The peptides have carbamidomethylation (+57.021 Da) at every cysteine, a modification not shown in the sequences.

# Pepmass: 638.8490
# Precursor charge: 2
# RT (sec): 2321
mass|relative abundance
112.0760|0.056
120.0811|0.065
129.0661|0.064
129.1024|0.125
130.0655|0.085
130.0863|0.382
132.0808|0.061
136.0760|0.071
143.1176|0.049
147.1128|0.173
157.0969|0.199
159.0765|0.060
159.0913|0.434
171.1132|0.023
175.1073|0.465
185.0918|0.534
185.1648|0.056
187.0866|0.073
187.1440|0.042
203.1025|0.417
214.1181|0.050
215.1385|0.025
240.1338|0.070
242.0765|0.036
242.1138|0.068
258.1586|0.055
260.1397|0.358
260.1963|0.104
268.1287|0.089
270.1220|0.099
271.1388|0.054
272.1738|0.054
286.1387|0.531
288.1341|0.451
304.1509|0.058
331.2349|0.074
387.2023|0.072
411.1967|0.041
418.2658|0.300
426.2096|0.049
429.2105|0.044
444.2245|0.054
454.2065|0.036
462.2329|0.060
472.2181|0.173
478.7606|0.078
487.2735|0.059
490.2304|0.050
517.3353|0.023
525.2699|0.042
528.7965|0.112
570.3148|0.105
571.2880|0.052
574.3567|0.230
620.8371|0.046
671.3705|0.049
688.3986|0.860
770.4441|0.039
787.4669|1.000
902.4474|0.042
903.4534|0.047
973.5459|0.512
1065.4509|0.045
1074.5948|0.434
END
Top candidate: TTTWVNGVSALK
Confidence: confident
Precursor mass error: +0.9 ppm
Intensity explained: 84%
Bond coverage: 10 of 11
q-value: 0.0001
Organism: Psylliodes chrysocephalus
What each peak is: 129.1024 -> y1-H2O; 130.0863 -> y1-NH3; 147.1128 -> y1; 157.0969 -> internal GV; 159.0765 -> internal SA; 159.0913 -> imm(W); 175.1073 -> a2; 185.0918 -> b2-H2O; 203.1025 -> b2; 214.1181 -> internal VN; 260.1397 -> internal TW-CO; 260.1963 -> y2; 270.1220 -> internal TW-H2O; 271.1388 -> internal VNG; 286.1387 -> b3-H2O; 288.1341 -> internal TW; 304.1509 -> b3; 331.2349 -> y3; 387.2023 -> internal TWV; 418.2658 -> y4; 462.2329 -> a4; 472.2181 -> b4-H2O; 478.7606 -> y9-NH3²⁺; 487.2735 -> y9²⁺; 490.2304 -> b4; 517.3353 -> y5; 528.7965 -> y10-H2O²⁺; 571.2880 -> b5-H2O; 574.3567 -> y6; 671.3705 -> y7-NH3; 688.3986 -> y7; 770.4441 -> y8-NH3; 787.4669 -> y8; 973.5459 -> y9; 1074.5948 -> y10

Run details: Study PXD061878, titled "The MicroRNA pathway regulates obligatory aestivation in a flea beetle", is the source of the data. This sample is of Psylliodes chrysocephalus origin. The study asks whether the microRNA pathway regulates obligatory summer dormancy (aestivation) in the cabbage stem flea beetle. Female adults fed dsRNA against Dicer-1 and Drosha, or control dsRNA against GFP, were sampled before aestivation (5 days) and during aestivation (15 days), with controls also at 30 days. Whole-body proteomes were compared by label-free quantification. Experimental condition: material: whole body, adult females (pool of 4). Enzymatic digestion was performed using trypsin. Instrument and fragmentation method: Q Exactive, HCD.